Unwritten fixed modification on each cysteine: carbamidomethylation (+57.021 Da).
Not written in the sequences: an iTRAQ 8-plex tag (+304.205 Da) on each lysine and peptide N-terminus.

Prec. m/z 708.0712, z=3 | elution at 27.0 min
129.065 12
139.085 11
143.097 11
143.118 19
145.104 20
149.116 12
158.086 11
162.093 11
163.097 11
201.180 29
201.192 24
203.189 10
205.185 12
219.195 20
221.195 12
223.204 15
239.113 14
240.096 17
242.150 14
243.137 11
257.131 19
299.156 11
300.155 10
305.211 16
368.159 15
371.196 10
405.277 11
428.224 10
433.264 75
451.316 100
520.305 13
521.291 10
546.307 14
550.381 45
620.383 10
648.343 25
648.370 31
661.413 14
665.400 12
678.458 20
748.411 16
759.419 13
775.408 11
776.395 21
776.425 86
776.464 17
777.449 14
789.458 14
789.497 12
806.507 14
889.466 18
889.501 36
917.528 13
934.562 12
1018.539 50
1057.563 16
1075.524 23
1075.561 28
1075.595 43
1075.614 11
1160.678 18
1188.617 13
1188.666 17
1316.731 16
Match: QSQQLEGLQQQVK (99%)
Modified residues: only the fixed ones
Elemental formula: C77[13C]14H156N26[15N]2O29
Monoisotopic mass: 2121.2003 Da
Precursor mass error: -4.0 ppm
Share of listed intensity explained: 51%
Protein: Retinoic acid induced 14 (RAI14, A0ABI7Y6W0)
Residues: 920-932
Organism: Felis catus
Order taken from the database: none
Fragment assignments:
451.316  y1
550.381  y2
678.458  y3
806.507  y4
934.562  y5
433.264  b1
520.305  b2
648.370  b3
776.425  b4
889.501  b5
1018.539  b6
1075.561  b7
1188.666  b8
1316.731  b9
661.413  y3-NH3
917.528  y5-NH3
665.400  y9-NH3(2+)
1057.563  b7-H2O
405.277  a1
242.150  internal QL
300.155  internal LEG
371.196  internal QLE
305.211  whole tag

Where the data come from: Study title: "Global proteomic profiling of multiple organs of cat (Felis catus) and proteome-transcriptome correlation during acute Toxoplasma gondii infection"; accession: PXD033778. Sample organism: Felis catus. Recorded for this sample: time: 7 days post-infection. Proteolytic enzyme: trypsin. MS instrument: TripleTOF 5600.